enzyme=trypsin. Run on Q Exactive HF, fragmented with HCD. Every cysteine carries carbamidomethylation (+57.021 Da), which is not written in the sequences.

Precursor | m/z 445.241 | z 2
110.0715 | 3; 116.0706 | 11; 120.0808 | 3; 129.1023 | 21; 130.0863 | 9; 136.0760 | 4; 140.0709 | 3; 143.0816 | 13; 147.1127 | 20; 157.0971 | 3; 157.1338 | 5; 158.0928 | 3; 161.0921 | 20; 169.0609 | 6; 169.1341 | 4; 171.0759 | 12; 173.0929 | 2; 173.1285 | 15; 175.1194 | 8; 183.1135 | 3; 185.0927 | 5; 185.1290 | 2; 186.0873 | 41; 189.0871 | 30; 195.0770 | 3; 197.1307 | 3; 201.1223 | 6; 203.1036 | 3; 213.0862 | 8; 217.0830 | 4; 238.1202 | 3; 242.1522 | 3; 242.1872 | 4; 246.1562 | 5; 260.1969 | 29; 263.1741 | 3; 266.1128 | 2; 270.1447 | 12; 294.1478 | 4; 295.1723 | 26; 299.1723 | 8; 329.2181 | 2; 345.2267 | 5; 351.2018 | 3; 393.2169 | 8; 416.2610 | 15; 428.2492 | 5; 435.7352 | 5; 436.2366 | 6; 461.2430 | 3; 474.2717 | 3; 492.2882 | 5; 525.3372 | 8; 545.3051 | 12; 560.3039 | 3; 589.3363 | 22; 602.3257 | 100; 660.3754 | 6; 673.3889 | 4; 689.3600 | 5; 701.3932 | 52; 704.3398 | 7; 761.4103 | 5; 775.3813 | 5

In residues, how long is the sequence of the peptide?
The peptide has 9 residues.

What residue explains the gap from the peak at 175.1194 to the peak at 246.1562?
Delta = 71.0368; match: alanine (A) (residue mass 71.0371).

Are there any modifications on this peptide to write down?
No modification to report.

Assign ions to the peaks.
[(175.12, "y1 +R"), (246.16, "y2 +A"), (345.23, "y3 +V"), (416.26, "y4 +A"), (545.31, "y5 +E"), (602.33, "y6 +G"), (701.39, "y7 +V"), (351.20, "y7^2"), (189.09, "b2 +ST"), (158.09, "y1-NH3"), (393.22, "y8-NH3^2"), (171.08, "b2-H2O"), (270.14, "b3-H2O"), (161.09, "a2"), (436.24, "precursor-H2O^2"), (129.10, "int. VG-CO"), (157.10, "int. VG"), (173.13, "int. TV-CO"), (183.11, "int. TV-H2O"), (201.12, "int. TV"), (242.15, "int. AVA")]

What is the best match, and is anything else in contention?
STVGEAVAR
Confidence: very strong, 99%

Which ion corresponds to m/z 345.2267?
At m/z 345.2267: y3, corresponding to the last 3 residues (VAR), charge 1+.

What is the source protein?
Copine-3 (LOC118308728, A0A8D3CIM0), residues 1053 to 1061; it is shared, with other genes numbering 2.

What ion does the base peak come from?
For m/z 602.3257, the assignment is y6: the last 6 residues (GEAVAR), charge 1+.